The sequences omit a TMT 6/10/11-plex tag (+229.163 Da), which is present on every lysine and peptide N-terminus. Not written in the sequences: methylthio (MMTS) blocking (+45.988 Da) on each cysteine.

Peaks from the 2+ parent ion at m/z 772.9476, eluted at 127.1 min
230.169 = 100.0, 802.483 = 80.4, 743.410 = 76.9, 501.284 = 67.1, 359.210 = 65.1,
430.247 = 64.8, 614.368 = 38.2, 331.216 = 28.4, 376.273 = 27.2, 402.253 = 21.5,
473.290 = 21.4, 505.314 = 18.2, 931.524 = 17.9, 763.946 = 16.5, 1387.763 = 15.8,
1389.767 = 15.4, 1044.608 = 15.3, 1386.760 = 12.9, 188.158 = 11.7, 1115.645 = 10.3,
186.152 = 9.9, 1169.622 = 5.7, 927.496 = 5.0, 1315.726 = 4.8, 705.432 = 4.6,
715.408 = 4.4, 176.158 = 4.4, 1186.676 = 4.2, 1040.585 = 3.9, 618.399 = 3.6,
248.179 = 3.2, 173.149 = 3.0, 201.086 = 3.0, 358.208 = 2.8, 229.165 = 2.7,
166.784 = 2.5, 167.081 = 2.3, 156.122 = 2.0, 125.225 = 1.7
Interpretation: EAALEPSLEK
Certainty: 0.99
Precursor error: -3.7 ppm | Backbone bonds with an ion: 9 of 9 | Protein: Growth hormone-inducible transmembrane protein (Ghitm, Q5XIA8) | Residues: 65-74 | Taxon: Rattus norvegicus | Neutral mass: 1543.881 Da
Peak identities:
230.169 → whole tag
331.216 → a1
359.210 → b1
376.273 → y1
402.253 → a2
430.247 → b2
473.290 → a3
501.284 → b3
505.314 → y2
614.368 → b4
618.399 → y3
705.432 → y4
743.410 → b5
763.946 → parent-H2O++
802.483 → y5
927.496 → b7
931.524 → y6
1040.585 → b8
1044.608 → y7
1115.645 → y8
1169.622 → b9
1186.676 → y9

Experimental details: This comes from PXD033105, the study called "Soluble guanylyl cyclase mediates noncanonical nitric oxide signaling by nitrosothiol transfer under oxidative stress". The study covers Mus musculus and Rattus norvegicus. Proteins were digested with trypsin. Instrument: Q Exactive HF.